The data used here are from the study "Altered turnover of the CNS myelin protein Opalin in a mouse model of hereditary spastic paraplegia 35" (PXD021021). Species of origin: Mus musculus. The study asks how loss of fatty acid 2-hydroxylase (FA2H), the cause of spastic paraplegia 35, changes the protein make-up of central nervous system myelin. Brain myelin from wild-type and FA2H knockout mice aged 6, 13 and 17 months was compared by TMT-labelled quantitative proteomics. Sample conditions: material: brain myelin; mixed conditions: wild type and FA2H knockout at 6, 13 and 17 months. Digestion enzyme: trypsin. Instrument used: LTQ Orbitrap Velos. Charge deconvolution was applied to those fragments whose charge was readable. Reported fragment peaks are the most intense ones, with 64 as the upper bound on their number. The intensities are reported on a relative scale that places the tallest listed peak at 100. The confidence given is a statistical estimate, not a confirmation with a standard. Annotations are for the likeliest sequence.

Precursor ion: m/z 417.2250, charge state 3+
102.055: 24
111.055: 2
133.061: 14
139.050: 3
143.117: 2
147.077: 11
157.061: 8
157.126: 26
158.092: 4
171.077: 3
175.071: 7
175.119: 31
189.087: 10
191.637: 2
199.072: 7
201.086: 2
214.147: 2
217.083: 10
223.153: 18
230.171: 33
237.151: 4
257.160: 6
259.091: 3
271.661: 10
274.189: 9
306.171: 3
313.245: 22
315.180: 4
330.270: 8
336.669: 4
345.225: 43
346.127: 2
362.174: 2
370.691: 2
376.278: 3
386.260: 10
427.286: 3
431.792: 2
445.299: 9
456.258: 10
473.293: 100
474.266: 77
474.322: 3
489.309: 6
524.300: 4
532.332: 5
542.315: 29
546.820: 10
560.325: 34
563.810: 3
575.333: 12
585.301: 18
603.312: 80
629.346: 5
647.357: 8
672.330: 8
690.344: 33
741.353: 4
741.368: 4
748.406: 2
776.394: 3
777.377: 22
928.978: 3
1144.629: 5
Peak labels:
175.119 y1
274.189 y2
345.225 y3
474.266 y4
603.312 y5
690.344 y6
777.377 y7
473.293 b2
237.151 b2++
560.325 b3
647.357 b4
776.394 b5
158.092 y1-NH3
257.160 y2-NH3
456.258 y4-H2O
585.301 y5-H2O
672.330 y6-H2O
336.669 y6-H2O++
542.315 b3-H2O
271.661 b3-H2O++
629.346 b4-H2O
315.180 b4-H2O++
445.299 a2
532.332 a3
748.406 a5
147.077 internal SS-CO
157.061 internal SS-H2O
175.071 internal SS
189.087 internal SE-CO
199.072 internal SE-H2O
201.086 internal EA
217.083 internal SE
259.091 internal EE
346.127 internal SEE
102.055 Imm-E
230.171 whole tag
Rank 1: DK[TMT6plex]SSEEAVR
How sure: 0.99
Modified residues: a TMT 6/10/11-plex tag on K2 | Formula: C48[13C]4H89N14[15N]O20 | Intensity explained: 79% | Observed mass: 1248.653 Da | Stretches of unproven order: D1-K2